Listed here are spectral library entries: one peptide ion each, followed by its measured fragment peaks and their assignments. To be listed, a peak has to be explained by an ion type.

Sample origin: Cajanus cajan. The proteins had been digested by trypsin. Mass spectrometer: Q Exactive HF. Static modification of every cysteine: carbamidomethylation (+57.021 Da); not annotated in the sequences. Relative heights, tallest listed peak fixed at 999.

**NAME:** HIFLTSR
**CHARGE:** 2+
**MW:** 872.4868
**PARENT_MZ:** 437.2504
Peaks
157.108:11 "y1-H2O"
158.092:116 "y1-NH3"
175.119:447 "y1"
189.087:35 "int(TS)"
197.129:15 "int(LT-H2O)"
215.139:29 "int(LT)"
223.155:825 "a2"
233.165:104 "int(IF-CO)"
245.125:72 "y2-NH3"
251.150:219 "b2"
261.160:115 "int(IF)"
262.151:31 "y2"
344.197:26 "int(FLT-H2O)"
346.172:123 "y3-NH3"
362.208:30 "int(FLT)"
363.199:35 "y3"
380.209:78 "b3-H2O"
458.272:11 "y4-H2O"
459.258:33 "y4-NH3"
476.283:105 "y4"
605.342:63 "y5-H2O"
606.325:54 "y5-NH3"
623.351:999 "y5"
718.427:43 "y6-H2O"
736.436:455 "y6"
END
P(correct): 99%

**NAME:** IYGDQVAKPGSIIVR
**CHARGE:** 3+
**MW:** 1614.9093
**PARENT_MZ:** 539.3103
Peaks
136.076:469 "immonium Y"
158.092:28 "y1-NH3"
173.056:46 "int(GD)"
175.119:129 "y1"
200.139:77 "int(AK)"
221.092:17 "int(YG)"
242.113:11 "int(PGS)"
244.093:75 "int(DQ)"
249.160:219 "a2"
257.161:11 "y2-NH3"
274.187:11 "y2"
277.154:32 "b2"
301.114:164 "int(GDQ)"
336.118:49 "int(YGD)"
343.160:11 "int(DQV)"
355.198:26 "int(PGSI)"
371.233:40 "y7(2+)"
387.270:15 "y3"
400.182:75 "int(GDQV)"
435.282:37 "y8(2+)"
464.179:50 "int(YGDQ)"
468.281:29 "int(PGSII)"
500.353:13 "y4"
567.349:13 "int(PGSIIV)"
584.364:14 "y11(2+)"
587.387:17 "y5"
644.409:56 "y6"
670.389:107 "y13(2+)"
723.450:11 "y7-H2O"
724.434:40 "y7-NH3"
741.462:999 "y7"
751.919:106 "y14(2+)"
869.555:193 "y8"
923.571:11 "y9-NH3"
940.593:383 "y9"
1039.662:104 "y10"
END
P(correct): 99%

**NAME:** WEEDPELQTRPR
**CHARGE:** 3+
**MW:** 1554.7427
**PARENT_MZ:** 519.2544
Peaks
159.092:210 "immonium W"
175.119:84 "y1"
272.172:69 "y2"
288.134:25 "a2"
316.130:22 "b2"
385.735:137 "y6(2+)"
450.257:23 "y7(2+)"
490.270:57 "y8-NH3(2+)"
498.783:999 "y8(2+)"
512.293:51 "y4-NH3"
556.295:52 "y9(2+)"
611.811:46 "y10-H2O(2+)"
620.820:88 "y10(2+)"
640.351:66 "y5-NH3"
676.331:44 "y11-H2O(2+)"
685.339:85 "y11(2+)"
753.436:64 "y6-NH3"
882.477:45 "y7-NH3"
979.536:18 "y8-NH3"
END
P(correct): 99%

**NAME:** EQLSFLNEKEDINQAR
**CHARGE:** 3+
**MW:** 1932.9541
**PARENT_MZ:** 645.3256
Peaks
175.119:549 "y1"
240.098:816 "b2-H2O"
258.108:191 "b2"
353.182:122 "b3-H2O"
488.257:365 "y4"
601.344:359 "y5"
608.800:378 "y10(2+)"
665.342:150 "y11(2+)"
716.369:611 "y6"
738.878:374 "y12(2+)"
782.392:758 "y13(2+)"
838.932:188 "y14(2+)"
845.409:999 "y7"
973.506:668 "y8"
1072.535:126 "b9-NH3"
1102.545:135 "y9"
1199.573:149 "y10-NH3"
1216.590:498 "y10"
END
P(correct): 99%